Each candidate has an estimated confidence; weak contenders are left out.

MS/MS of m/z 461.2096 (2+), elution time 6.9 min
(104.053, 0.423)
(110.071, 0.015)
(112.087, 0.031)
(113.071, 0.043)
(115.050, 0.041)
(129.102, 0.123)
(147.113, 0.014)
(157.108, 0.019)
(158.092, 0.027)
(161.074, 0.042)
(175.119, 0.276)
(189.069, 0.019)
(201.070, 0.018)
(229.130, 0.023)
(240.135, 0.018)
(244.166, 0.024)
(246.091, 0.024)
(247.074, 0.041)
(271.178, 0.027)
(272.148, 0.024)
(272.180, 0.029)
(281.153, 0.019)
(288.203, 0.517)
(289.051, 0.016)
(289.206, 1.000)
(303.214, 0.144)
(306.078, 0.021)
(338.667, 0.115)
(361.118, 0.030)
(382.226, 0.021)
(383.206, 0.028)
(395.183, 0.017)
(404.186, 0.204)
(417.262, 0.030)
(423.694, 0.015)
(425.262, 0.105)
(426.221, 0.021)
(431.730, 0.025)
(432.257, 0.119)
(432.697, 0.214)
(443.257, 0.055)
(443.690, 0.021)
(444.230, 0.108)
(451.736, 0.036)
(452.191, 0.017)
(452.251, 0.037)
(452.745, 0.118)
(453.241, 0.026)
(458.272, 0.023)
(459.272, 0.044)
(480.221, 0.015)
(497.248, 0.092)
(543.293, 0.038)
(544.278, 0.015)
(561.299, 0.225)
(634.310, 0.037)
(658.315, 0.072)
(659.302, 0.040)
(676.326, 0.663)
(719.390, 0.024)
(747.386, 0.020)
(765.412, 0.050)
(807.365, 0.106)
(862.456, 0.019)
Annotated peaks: 175.119 y1 +R, 303.214 y2 +K, 432.257 y3 +E, 561.299 y4 +E, 281.153 y4 2+, 676.326 y5 +D, 338.667 y5 2+, 807.365 y6 +M, 404.186 y6 2+, 432.697 y7 2+ +G, 115.050 b2 +GG, 246.091 b3 +M, 361.118 b4 +D, 157.108 y1-H2O, 158.092 y1-NH3, 543.293 y4-H2O, 544.278 y4-NH3, 272.148 y4-H2O 2+, 658.315 y5-H2O, 659.302 y5-NH3, 395.183 y6-H2O 2+, 423.694 y7-H2O 2+, 161.074 int. GM-CO, 189.069 int. GM, 247.074 int. MD, 104.053 imm(M), 112.087 imm(R-NH3)
Candidate peptides:
1. GGMDEEKR | 99%
PTMs: none | Chemical formula: C35H60N12O15S | Monoisotopic mass: 920.4022 Da | Error: +2.7 ppm | Matched intensity: 51% | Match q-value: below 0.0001 | Protein match: Alpha/beta hydrolase (Amuc_0194, B2UM89) | Position in protein: 82-89 | Protein's organism: Akkermansia muciniphila | Neutral mass: 920.405 Da
Apparently also in the isolation window: RPQDHIR (2+), giving 288.203 y2, 425.262 y3, 497.248 b4, 634.310 b5, 747.386 b6

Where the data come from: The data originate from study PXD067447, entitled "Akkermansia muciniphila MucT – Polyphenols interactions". The sample was prepared from Akkermansia muciniphila ATCC BAA-835. Conditions of this sample: strain: MucT (ATCC BAA-835); material: cells; medium: basal medium; treatment: vehicle control; time: 12 h. Protease: trypsin. For these measurements the instrument was Orbitrap Exploris 480 and fragmentation was done by HCD.